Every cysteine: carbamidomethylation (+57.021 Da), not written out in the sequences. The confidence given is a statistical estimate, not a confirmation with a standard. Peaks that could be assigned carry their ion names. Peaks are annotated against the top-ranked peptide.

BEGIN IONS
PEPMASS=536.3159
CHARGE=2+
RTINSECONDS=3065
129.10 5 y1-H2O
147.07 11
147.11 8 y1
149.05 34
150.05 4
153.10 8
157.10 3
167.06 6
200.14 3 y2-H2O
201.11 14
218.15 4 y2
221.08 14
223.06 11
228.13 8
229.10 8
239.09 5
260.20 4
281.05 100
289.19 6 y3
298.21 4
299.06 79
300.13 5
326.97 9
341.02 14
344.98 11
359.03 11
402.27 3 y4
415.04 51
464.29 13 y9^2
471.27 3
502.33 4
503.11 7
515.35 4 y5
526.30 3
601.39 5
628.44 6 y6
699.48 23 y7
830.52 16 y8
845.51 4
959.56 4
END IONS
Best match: GSPMALLLAAK (0.99)
Modifications: none
Theoretical neutral mass: 1070.6158 Da
Backbone bonds with an ion: 9 of 10
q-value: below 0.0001
Source protein: Chromosome 23 C6orf132 homolog (C23H6orf132, A0A3Q1LLX1)
Location: 930-940
Organism: Bos taurus

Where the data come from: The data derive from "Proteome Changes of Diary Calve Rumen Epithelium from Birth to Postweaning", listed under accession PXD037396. Material from Bos taurus was analysed. Experimental condition: strain: Holstein; material: rumen epithelium. Cleavage enzyme: trypsin. Fragmentation was carried out by HCD, with Q Exactive HF as the instrument.